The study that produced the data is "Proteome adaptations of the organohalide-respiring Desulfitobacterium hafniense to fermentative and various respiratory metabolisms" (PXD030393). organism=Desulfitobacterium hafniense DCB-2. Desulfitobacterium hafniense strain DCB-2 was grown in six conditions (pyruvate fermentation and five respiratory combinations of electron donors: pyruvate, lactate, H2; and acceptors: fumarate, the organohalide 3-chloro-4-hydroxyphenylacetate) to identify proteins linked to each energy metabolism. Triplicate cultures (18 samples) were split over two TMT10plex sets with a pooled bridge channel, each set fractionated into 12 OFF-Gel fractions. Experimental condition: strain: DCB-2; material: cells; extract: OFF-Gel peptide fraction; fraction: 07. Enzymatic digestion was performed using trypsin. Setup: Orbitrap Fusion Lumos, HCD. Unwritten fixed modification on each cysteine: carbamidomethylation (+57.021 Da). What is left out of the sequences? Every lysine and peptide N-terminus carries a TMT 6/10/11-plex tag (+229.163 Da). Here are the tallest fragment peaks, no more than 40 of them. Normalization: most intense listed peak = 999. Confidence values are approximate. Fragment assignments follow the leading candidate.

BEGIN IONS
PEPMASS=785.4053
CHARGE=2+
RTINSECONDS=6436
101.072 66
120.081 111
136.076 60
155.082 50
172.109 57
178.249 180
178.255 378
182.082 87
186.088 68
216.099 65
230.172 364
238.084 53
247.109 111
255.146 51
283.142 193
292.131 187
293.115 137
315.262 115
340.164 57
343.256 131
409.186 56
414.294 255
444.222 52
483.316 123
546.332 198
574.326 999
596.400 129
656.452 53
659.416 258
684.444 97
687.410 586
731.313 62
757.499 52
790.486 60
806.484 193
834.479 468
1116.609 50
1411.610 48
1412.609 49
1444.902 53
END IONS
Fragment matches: 101.07: imm Q; 120.08: imm F; 136.08: imm Y; 155.08: internal PG; 182.08: y1; 186.09: internal GQ; 216.10: internal SQ; 230.17: cleaved tag; 283.14: internal PGQ; 292.13: y2-H2O; 293.12: y2-NH3; 315.26: a1; 340.16: internal PGQG; 343.26: b1; 414.29: b2; 546.33: a3; 574.33: b3; 659.42: a4; 687.41: b4; 806.48: a5; 834.48: b5; 1116.61: b8
Top candidate: IACIFPGQGSQY, 0.99
Molecular formula: C68[13C]4H109N16[15N]O20S; Theoretical neutral mass: 1568.7860 Da; Backbone bonds with an ion: 7 of 11; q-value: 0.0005; From protein: Malonyl CoA-acyl carrier protein transacylase (Dhaf_3818, B8FRS4); Protein positions: 4-15; Taxon: Desulfitobacterium hafniense; Precursor neutral mass: 1568.796 Da; Order not shown by the fragments: P6-Q8, G9-Q11